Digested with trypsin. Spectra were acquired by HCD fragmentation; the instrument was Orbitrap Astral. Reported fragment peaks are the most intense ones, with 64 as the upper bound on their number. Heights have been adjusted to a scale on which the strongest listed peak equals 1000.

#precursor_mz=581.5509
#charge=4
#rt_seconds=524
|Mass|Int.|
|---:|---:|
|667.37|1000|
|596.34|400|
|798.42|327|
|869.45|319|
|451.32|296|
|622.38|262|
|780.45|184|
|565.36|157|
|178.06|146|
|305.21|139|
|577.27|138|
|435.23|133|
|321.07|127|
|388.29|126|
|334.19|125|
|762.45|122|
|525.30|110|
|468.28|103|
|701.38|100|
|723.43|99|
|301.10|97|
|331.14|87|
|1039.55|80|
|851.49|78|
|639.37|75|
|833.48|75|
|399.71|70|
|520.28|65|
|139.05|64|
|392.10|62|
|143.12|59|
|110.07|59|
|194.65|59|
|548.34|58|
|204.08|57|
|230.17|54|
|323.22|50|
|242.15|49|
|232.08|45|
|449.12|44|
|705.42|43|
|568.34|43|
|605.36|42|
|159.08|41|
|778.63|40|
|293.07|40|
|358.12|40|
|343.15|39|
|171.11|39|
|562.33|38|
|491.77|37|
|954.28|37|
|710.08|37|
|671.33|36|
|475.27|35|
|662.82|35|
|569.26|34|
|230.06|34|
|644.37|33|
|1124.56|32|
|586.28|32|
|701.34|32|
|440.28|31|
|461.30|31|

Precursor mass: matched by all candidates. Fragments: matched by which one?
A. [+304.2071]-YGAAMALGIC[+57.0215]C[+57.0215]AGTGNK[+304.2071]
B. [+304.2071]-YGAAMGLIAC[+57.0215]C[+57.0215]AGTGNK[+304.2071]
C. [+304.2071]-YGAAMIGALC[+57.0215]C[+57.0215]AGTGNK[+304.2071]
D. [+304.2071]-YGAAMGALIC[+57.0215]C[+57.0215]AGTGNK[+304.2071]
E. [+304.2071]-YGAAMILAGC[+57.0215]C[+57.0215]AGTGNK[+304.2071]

Option: A; peptide: [+304.2071]-YGAAMALGIC[+57.0215]C[+57.0215]AGTGNK[+304.2071].

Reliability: 99%
Peak assignments:
451.32 → y1
565.36 → y2
622.38 → y3
723.43 → y4
780.45 → y5
851.49 → y6
586.28 → y8 2+
671.33 → y10 2+
468.28 → b1
525.30 → b2
596.34 → b3
667.37 → b4
798.42 → b5
869.45 → b6
1039.55 → b8
548.34 → y2-NH3
605.36 → y3-NH3
705.42 → y4-H2O
762.45 → y5-H2O
833.48 → y6-H2O
577.27 → y8-H2O 2+
662.82 → y10-NH3 2+
440.28 → a1
568.34 → a3
639.37 → a4
143.12 → LG-CO internal
159.08 → GT internal
171.11 → LG internal
204.08 → C[+57.0215]A-CO internal
232.08 → C[+57.0215]A internal
242.15 → ALG internal
293.07 → C[+57.0215]C[+57.0215]-CO internal
321.07 → C[+57.0215]C[+57.0215] internal
331.14 → GIC[+57.0215] internal
392.10 → C[+57.0215]C[+57.0215]A internal
449.12 → C[+57.0215]C[+57.0215]AG internal
305.21 → intact tag